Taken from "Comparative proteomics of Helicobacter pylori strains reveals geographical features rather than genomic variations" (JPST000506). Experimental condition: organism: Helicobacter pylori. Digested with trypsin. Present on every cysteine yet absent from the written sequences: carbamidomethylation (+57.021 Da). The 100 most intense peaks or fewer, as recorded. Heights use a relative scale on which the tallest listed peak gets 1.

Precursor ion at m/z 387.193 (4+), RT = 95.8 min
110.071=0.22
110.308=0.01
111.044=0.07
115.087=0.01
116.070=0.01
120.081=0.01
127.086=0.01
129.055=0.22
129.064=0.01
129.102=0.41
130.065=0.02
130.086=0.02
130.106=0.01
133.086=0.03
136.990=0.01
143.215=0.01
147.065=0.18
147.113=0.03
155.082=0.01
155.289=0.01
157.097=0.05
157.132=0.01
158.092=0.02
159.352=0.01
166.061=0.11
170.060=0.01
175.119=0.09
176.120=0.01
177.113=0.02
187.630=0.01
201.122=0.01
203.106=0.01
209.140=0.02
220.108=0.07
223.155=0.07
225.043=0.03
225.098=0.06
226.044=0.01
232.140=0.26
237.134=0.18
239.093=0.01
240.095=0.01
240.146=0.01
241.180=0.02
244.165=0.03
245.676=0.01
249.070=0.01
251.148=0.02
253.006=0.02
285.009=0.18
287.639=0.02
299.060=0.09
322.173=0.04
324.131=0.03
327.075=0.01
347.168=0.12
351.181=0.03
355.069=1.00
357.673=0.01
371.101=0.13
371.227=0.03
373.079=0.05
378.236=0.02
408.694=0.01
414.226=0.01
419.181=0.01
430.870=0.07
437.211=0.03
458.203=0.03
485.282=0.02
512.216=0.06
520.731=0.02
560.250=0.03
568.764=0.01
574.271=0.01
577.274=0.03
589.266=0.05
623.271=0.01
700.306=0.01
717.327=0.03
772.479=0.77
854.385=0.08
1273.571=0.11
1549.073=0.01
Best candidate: GVVHIGEHQNQN[Deamidated]GR
Confidence in the match: firm, 99%
Molecular formula: C63H100N24O22; Calculated monoisotopic mass: 1544.7444 Da; Share of listed intensity explained: 31%; Bonds covered: 10 of 13; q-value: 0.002; Organism: Helicobacter pylori; Order not shown by the fragments: G1-V2, G6-E7, N10-Q11
Matched peaks: 129.102 -> a2, 232.140 -> y2, 110.071 -> immonium H, 347.168 -> y3, 1273.571 -> y11-NH3, 175.119 -> y1, 854.385 -> y7, 430.870 -> y11^3, 512.216 -> y9-NH3^2, 589.266 -> y5, 157.097 -> b2, 458.203 -> y4-NH3, 717.327 -> y6, 437.211 -> internal HIGE, 324.131 -> internal GEH, 577.274 -> y10^2, 158.092 -> y1-NH3, 520.731 -> y9^2, 419.181 -> y7-NH3^2, 700.306 -> y6-NH3, 568.764 -> y10-NH3^2, 130.106 -> a2 M+1